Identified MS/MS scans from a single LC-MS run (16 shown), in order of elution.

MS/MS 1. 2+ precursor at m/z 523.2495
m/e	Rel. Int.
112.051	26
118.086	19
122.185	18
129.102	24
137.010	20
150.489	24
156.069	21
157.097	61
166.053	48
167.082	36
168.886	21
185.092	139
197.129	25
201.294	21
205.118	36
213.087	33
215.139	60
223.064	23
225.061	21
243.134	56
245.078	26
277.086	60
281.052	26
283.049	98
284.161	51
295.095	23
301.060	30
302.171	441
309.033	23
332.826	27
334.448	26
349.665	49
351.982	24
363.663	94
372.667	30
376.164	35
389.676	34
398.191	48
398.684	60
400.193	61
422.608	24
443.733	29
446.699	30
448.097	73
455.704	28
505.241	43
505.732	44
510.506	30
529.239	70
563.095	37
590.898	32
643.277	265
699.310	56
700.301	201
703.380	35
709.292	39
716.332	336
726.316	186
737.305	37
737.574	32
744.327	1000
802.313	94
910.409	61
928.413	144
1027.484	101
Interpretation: RQDENTPSV
Match probability: 0.99
Intensity explained: 61%
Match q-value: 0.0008
Protein: Multiple PDZ domain protein (MPDZ, O75970)
Annotation: 118.086 -> y1, 157.097 -> internal PS-CO, 167.082 -> internal PS-H2O, 185.092 -> internal PS, 205.118 -> y2, 245.078 -> internal DE, 284.161 -> y3-H2O, 302.171 -> y3, 363.663 -> b6-H2O^2, 372.667 -> b6^2, 400.193 -> b3, 455.704 -> b8-H2O^2, 529.239 -> b4, 643.277 -> b5, 716.332 -> a6, 726.316 -> b6-H2O, 744.327 -> b6, 910.409 -> b8-H2O, 928.413 -> b8

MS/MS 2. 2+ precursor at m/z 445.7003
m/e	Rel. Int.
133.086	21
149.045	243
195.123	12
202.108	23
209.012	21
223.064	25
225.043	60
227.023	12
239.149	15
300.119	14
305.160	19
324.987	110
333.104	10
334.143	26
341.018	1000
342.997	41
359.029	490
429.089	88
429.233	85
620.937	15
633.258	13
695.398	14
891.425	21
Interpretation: SAVPSDPAM(ox)
Match probability: 0.90
Intensity explained: 2%
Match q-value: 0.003
Protein: Huntingtin (HTT, P42858)
Annotation: 334.143 -> y3, 633.258 -> y6

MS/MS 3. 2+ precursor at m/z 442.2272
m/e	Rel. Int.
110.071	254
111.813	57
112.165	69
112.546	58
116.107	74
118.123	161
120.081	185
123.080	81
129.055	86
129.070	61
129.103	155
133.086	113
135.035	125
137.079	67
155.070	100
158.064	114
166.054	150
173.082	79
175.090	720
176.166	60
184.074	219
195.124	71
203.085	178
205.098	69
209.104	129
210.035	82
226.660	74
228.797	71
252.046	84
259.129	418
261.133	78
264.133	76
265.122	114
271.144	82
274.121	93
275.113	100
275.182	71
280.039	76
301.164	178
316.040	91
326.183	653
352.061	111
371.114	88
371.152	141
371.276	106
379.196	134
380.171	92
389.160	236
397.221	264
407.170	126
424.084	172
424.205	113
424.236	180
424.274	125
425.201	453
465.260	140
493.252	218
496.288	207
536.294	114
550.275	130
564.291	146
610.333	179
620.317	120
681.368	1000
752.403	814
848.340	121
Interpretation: MAANVAHGL
Match probability: 0.99
Intensity explained: 39%
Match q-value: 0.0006
Protein: DNA repair protein RAD51 homolog 4 (RAD51D, O75771)
Annotation: 110.071 -> immonium H, 175.090 -> a2, 203.085 -> b2, 274.121 -> b3, 326.183 -> y3, 397.221 -> y4, 496.288 -> y5, 610.333 -> y6, 681.368 -> y7, 752.403 -> y8

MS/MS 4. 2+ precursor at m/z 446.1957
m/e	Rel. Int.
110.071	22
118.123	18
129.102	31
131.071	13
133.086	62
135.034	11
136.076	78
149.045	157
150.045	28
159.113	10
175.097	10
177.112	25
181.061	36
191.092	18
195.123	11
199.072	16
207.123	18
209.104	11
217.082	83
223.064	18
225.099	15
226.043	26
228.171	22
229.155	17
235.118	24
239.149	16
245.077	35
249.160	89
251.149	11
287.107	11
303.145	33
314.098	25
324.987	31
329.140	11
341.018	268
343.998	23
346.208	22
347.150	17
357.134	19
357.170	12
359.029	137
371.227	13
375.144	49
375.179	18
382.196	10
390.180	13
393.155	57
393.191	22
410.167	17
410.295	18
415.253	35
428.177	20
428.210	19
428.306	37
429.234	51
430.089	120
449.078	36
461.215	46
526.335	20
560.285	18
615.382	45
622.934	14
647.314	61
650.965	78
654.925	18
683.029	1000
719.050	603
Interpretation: DESVASHF
Match probability: 0.90
Intensity explained: 8%
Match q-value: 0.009
Protein: 5-azacytidine-induced protein 2 (AZI2, Q9H6S1)
Annotation: 110.071 -> immonium H, 217.082 -> a2, 245.077 -> b2, 303.145 -> y2, 314.098 -> b3-H2O, 390.180 -> y3, 461.215 -> y4, 560.285 -> y5, 647.314 -> y6

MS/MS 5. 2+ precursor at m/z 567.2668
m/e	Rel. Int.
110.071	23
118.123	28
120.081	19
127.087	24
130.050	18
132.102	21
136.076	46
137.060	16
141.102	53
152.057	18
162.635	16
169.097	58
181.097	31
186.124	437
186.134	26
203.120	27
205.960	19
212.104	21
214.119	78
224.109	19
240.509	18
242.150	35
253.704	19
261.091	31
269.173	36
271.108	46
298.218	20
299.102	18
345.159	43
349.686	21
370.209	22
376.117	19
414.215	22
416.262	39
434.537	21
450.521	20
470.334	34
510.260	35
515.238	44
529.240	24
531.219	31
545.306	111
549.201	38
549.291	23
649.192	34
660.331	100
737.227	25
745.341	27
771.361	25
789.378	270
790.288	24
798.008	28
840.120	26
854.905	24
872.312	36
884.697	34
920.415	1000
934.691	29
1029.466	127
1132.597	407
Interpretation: NVMEDERQL
Match probability: 0.99
Intensity explained: 56%
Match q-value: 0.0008
Protein: ETS-related transcription factor Elf-1 (ELF1, P32519)
Annotation: 132.102 -> y1, 186.124 -> a2, 214.119 -> b2, 242.150 -> y2-H2O, 261.091 -> internal ME, 345.159 -> b3, 376.117 -> internal MED, 416.262 -> y3, 529.240 -> internal DERQ, 545.306 -> y4, 660.331 -> y5, 771.361 -> y6-H2O, 789.378 -> y6, 920.415 -> y7

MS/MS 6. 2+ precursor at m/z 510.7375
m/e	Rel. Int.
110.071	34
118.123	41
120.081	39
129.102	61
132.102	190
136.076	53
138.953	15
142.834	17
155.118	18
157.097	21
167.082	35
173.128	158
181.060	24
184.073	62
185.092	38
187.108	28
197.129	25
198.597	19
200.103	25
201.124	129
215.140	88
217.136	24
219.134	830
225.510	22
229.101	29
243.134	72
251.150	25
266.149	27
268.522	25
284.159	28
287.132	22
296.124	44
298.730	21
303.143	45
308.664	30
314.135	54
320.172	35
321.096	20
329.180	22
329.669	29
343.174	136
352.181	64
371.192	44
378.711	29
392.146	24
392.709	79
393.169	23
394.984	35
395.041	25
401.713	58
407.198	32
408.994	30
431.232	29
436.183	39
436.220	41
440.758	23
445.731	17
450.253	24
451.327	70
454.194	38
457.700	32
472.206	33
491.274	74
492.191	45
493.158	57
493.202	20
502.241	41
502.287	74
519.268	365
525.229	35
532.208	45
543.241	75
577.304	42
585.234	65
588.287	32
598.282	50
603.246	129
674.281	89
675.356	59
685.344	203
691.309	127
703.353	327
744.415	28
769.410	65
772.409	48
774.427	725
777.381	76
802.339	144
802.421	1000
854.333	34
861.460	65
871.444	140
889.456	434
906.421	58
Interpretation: MPSESAAQSL
Match probability: 0.99
Intensity explained: 23%
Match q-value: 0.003
Protein: Pleiotropic regulator 1 (PLRG1, O43660)
Annotation: 132.102 -> y1, 201.124 -> y2-H2O, 219.134 -> y2, 229.101 -> b2, 296.124 -> internal PSE-H2O, 314.135 -> internal PSE, 329.180 -> y3-H2O, 472.206 -> internal PSESA, 532.208 -> b5, 543.241 -> internal PSESAA, 585.234 -> b6-H2O, 603.246 -> b6, 674.281 -> b7, 802.339 -> b8

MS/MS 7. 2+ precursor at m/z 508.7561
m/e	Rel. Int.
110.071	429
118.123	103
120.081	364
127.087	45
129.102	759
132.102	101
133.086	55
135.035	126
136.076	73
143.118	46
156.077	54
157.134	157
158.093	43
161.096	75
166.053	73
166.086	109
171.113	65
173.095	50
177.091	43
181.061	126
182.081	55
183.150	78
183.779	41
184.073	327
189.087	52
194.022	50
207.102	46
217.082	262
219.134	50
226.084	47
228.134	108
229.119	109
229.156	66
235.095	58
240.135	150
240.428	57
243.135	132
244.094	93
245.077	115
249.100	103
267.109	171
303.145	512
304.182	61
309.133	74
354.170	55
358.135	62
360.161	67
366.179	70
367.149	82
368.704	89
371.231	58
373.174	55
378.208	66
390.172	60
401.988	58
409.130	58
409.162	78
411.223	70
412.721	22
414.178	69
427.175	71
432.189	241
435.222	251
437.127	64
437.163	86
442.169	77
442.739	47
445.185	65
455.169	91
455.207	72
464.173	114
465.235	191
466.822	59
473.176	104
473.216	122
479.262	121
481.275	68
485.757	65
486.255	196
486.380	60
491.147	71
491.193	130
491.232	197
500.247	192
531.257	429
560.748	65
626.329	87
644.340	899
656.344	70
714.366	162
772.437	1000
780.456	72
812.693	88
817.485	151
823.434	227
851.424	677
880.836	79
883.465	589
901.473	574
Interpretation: DEKLVEHF
Match probability: 0.99
Intensity explained: 54%
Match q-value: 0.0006
Protein: Heat shock protein 105 kDa (HSPH1, Q92598)
Annotation: 110.071 -> immonium H, 120.081 -> immonium F, 166.086 -> y1, 217.082 -> a2, 229.119 -> internal VE, 245.077 -> b2, 249.100 -> internal EH-H2O, 267.109 -> internal EH, 303.145 -> y2, 366.179 -> internal VEH, 371.231 -> internal EKL, 373.174 -> b3, 378.208 -> y6-NH3^2, 414.178 -> y3-H2O, 432.189 -> y3, 479.262 -> internal LVEH, 486.255 -> b4, 500.247 -> parent-NH3^2, 531.257 -> y4, 626.329 -> y5-H2O, 644.340 -> y5, 714.366 -> b6, 772.437 -> y6, 823.434 -> a7, 851.424 -> b7, 883.465 -> y7-H2O, 901.473 -> y7

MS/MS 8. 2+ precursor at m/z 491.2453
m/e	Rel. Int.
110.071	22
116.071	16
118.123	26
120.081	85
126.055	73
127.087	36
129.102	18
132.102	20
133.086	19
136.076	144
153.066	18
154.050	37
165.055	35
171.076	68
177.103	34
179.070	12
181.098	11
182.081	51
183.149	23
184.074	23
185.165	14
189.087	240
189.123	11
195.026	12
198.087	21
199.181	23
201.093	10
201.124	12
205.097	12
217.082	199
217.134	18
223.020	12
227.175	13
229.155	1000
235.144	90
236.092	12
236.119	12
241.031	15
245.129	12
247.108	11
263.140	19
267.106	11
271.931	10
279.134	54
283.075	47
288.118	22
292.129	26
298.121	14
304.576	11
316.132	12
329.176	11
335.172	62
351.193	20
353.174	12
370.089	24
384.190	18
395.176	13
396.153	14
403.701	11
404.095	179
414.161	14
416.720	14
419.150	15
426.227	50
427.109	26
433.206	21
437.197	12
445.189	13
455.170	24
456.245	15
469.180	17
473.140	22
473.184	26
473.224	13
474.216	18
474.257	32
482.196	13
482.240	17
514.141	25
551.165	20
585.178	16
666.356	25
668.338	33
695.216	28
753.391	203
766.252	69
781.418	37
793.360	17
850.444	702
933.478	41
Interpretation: MPSSRAYGL
Match probability: 0.95
Intensity explained: 26%
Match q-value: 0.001
Protein: Nuclear receptor coactivator 3 (NCOA3, Q9Y6Q9)
Annotation: 132.102 -> y1, 136.076 -> immonium Y, 189.123 -> y2, 292.129 -> internal AYG, 298.121 -> b3-H2O, 316.132 -> b3, 416.720 -> y8-H2O^2, 482.240 -> parent-H2O^2, 666.356 -> y6, 753.391 -> y7, 793.360 -> b7, 850.444 -> y8

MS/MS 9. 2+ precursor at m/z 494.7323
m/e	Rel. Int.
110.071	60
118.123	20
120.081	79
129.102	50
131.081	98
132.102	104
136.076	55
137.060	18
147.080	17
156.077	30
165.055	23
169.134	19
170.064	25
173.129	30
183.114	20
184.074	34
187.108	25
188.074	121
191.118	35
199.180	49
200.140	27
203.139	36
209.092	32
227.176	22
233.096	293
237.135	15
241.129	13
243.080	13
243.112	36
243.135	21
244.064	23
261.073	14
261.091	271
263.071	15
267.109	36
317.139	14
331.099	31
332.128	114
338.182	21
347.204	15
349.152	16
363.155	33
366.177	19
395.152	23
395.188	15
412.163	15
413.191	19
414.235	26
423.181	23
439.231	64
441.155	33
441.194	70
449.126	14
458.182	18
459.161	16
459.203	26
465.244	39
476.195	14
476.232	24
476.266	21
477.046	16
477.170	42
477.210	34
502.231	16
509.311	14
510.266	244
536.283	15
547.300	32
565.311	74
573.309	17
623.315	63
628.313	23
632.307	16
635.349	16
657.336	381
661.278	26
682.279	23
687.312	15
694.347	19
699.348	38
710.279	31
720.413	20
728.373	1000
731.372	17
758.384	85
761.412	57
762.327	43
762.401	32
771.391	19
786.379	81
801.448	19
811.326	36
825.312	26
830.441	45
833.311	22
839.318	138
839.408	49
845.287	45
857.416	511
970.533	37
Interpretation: MEAFATRY
Match probability: 0.99
Intensity explained: 53%
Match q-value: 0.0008
Protein: Cytohesin-4 (CYTH4, Q9UIA0)
Annotation: 120.081 -> immonium F, 136.076 -> immonium Y, 233.096 -> a2, 243.080 -> b2-H2O, 261.091 -> b2, 332.128 -> b3, 338.182 -> y2, 395.188 -> b7-H2O^2, 439.231 -> y3, 476.266 -> internal FATR, 510.266 -> y4, 657.336 -> y5, 728.373 -> y6, 839.408 -> y7-H2O, 857.416 -> y7

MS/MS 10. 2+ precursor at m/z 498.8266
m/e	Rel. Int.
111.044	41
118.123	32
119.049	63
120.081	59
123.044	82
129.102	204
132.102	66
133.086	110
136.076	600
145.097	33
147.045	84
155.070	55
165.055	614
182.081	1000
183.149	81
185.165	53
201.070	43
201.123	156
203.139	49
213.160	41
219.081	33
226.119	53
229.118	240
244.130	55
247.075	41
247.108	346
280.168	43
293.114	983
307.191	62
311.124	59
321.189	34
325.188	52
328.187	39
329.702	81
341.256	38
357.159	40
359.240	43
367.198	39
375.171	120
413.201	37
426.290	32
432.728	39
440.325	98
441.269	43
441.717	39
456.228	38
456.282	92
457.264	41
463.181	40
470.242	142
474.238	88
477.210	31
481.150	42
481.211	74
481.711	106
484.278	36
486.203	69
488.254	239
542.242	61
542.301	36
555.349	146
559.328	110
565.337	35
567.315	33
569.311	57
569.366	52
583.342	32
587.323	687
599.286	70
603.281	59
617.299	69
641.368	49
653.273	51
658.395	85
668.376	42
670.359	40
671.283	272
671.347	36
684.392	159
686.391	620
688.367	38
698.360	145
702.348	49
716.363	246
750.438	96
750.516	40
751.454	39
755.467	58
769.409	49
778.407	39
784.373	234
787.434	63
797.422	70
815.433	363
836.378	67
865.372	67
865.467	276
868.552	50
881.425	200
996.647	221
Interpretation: KIVSILNPI
Match probability: 0.85
Other candidates: KIVSILPNI - 0.05
Intensity explained: 5%
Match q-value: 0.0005
Protein: Hemicentin-1 (HMCN1, Q96RW7)
Annotation under the best match: 132.102 -> y1, 325.188 -> y3-H2O, 341.256 -> b3, 456.282 -> y4, 569.366 -> y5, 755.467 -> y7, 868.552 -> y8, 996.647 -> parent

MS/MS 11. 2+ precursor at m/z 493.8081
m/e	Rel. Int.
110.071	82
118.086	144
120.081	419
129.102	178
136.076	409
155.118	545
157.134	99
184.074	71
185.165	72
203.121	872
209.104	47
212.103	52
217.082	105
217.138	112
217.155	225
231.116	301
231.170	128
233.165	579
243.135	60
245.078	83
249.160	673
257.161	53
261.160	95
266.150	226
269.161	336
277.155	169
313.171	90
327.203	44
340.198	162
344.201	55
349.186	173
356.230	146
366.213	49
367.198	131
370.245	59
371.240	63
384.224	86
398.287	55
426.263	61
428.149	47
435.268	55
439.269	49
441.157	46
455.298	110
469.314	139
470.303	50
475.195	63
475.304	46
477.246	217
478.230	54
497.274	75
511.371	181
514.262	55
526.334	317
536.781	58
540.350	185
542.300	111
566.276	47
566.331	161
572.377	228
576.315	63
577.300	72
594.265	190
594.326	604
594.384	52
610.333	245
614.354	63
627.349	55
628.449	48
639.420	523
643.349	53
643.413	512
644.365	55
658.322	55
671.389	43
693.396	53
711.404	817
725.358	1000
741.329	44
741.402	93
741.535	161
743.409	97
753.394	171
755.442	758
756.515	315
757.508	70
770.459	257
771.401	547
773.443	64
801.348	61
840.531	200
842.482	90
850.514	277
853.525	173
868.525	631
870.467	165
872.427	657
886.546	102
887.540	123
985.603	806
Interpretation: VMIAGKVAVV
Match probability: 0.90
Intensity explained: 14%
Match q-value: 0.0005
Protein: Adenosylhomocysteinase (AHCY, P23526)
Annotation: 118.086 -> y1, 203.121 -> a2, 217.155 -> y2, 231.116 -> b2, 344.201 -> b3, 426.263 -> b9-H2O^2, 435.268 -> b9^2, 572.377 -> y6, 643.413 -> y7, 770.459 -> b8, 887.540 -> y9
Apparently also in the isolation window: IFDGNVAHI [z=2] - 261.160 -> b2, 269.161 -> y2, 340.198 -> y3, 439.269 -> y4, 610.333 -> y6, 725.358 -> y7, 872.427 -> y8

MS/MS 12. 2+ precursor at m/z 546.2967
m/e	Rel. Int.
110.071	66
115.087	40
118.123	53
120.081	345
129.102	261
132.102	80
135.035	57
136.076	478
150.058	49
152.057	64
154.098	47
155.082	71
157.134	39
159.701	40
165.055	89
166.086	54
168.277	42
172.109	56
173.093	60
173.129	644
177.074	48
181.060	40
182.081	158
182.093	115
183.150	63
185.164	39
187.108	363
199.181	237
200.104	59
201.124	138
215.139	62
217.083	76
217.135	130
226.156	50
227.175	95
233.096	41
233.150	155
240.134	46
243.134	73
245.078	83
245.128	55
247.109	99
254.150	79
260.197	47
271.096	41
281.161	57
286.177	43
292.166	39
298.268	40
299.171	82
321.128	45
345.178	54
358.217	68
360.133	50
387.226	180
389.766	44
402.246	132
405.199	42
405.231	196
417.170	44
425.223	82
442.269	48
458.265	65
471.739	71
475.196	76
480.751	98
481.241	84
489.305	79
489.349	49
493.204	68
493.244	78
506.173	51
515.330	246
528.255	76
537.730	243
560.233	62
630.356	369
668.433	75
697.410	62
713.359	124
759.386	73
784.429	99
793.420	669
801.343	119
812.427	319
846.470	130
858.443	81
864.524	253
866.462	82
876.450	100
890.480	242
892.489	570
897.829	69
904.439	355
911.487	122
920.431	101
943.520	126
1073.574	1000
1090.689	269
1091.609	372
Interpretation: QAVYDINRL
Match probability: 0.99
Intensity explained: 23%
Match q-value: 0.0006
Annotation: 132.102 -> y1, 136.076 -> immonium Y, 172.109 -> a2, 182.093 -> b2-H2O, 200.104 -> b2, 281.161 -> b3-H2O, 299.171 -> b3, 402.246 -> y3, 471.739 -> b8-H2O^2, 480.751 -> b8^2, 515.330 -> y4, 560.233 -> b5-NH3, 630.356 -> y5, 793.420 -> y6, 892.489 -> y7

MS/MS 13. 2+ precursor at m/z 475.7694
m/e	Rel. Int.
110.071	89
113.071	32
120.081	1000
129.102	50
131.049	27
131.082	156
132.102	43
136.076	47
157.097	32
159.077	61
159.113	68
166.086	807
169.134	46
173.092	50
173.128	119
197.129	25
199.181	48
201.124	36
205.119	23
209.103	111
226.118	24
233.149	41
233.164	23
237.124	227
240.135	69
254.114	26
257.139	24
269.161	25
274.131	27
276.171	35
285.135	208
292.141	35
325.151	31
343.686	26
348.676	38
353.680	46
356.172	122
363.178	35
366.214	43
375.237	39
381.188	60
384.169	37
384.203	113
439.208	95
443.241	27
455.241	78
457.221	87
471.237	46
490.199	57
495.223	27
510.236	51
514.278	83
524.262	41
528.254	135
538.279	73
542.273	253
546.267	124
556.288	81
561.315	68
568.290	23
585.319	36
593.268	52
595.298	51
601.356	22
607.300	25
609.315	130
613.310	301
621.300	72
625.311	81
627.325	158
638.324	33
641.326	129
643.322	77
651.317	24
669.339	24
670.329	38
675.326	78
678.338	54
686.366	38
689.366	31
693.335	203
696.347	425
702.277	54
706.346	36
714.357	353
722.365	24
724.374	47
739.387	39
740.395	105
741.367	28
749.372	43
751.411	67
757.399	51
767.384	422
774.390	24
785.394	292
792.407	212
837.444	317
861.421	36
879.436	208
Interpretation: LPVGSDHLL
Match probability: 0.90
Intensity explained: 8%
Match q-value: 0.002
Protein: Transcription factor CP2-like protein 1 (TFCP2L1, Q9NZI6)
Annotation: 110.071 -> immonium H, 132.102 -> y1, 240.135 -> y4-H2O^2, 353.680 -> b7^2, 641.326 -> y6, 706.346 -> b7, 740.395 -> y7, 837.444 -> y8

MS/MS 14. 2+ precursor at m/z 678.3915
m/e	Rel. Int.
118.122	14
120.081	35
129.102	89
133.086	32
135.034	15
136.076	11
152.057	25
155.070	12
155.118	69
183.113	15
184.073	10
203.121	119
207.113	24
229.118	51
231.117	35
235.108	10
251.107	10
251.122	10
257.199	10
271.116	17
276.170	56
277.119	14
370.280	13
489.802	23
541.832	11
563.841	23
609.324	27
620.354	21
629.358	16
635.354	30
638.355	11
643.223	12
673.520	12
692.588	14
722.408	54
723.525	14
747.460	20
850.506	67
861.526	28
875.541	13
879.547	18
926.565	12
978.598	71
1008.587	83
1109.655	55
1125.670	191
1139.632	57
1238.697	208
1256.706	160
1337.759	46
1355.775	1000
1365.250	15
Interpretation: VMFKKIKSFEV
Match probability: 0.99
Intensity explained: 71%
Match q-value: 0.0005
Protein: Thioredoxin-interacting protein (TXNIP, Q9H3M7)
Annotation: 120.081 -> immonium F, 203.121 -> a2, 229.118 -> y2-H2O, 231.117 -> b2, 370.280 -> internal KKI, 489.802 -> y8^2, 609.324 -> y5, 722.408 -> y6, 747.460 -> b6, 850.506 -> y7, 978.598 -> y8, 1109.655 -> b9, 1125.670 -> y9, 1238.697 -> b10, 1256.706 -> y10, 1355.775 -> parent

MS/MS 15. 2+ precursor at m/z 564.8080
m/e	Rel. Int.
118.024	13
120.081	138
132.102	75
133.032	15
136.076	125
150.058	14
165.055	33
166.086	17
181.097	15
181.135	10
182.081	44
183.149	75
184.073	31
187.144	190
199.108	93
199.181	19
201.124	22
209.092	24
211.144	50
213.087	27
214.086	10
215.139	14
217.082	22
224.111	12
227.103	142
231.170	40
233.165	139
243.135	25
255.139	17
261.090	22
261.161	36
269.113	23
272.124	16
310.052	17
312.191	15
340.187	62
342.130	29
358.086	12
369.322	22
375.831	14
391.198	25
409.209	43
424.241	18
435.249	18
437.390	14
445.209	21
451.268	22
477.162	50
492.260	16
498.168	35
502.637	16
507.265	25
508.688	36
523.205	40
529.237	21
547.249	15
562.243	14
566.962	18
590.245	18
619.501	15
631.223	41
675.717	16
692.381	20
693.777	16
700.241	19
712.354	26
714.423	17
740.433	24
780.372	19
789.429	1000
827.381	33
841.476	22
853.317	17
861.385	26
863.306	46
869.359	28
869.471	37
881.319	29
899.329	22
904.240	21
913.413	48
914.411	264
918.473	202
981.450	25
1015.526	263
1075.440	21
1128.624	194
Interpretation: LPEPSIRSVM
Match probability: 0.99
Intensity explained: 37%
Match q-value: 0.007
Annotation: 150.058 -> y1, 183.149 -> a2, 211.144 -> b2, 312.191 -> a3, 340.187 -> b3, 492.260 -> y4, 692.381 -> y6, 789.429 -> y7, 918.473 -> y8, 1015.526 -> y9

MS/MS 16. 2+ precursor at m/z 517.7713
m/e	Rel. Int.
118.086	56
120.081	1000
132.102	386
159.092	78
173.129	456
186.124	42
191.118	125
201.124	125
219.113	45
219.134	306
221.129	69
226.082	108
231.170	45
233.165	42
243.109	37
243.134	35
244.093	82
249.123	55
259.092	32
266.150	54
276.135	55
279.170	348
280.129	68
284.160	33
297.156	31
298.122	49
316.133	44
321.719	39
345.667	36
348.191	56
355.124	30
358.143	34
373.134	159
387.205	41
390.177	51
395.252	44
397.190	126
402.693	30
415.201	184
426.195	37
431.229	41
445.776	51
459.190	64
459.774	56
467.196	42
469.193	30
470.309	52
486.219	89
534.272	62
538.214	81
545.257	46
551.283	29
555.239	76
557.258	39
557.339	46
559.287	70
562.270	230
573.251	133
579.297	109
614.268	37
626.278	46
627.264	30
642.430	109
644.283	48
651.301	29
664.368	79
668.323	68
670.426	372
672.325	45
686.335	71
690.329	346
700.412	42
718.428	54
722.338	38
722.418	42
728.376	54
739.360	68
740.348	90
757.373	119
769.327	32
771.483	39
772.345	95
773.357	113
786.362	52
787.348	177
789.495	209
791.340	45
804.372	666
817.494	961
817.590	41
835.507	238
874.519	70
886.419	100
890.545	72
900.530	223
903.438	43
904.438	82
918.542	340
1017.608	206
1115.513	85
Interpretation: MPSVFQNVL
Match probability: 0.98
Intensity explained: 32%
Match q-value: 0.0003
Protein: Zinc finger protein 217 (ZNF217, O75362)
Annotation: 120.081 -> immonium F, 132.102 -> y1, 231.170 -> y2, 266.150 -> internal PSV-H2O, 284.160 -> internal PSV, 298.122 -> b3-H2O, 316.133 -> b3, 387.205 -> a4, 390.177 -> internal FQN, 397.190 -> b4-H2O, 415.201 -> b4, 431.229 -> internal PSVF, 534.272 -> a5, 559.287 -> internal PSVFQ, 562.270 -> b5, 690.329 -> b6, 786.362 -> b7-H2O, 787.348 -> b7-NH3, 804.372 -> b7, 886.419 -> b8-NH3, 903.438 -> b8
Apparently also in the isolation window: SLLRSIFTV [z=2] - 118.086 -> y1, 201.124 -> b2, 219.134 -> y2, 470.309 -> b4, 557.339 -> b5, 670.426 -> b6, 722.418 -> y6, 817.494 -> b7, 835.507 -> y7, 918.542 -> b8

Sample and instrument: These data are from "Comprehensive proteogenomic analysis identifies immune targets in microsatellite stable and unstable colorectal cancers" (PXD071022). Organism of origin: Homo sapiens. Sample conditions: material: primary tumor tissue (rectum); clinical group: rectum adenocarcinoma; extract: HLA class I peptides (W6/32 immunoprecipitation). No protease was used to prepare these peptides. MS instrument: Orbitrap Ascend.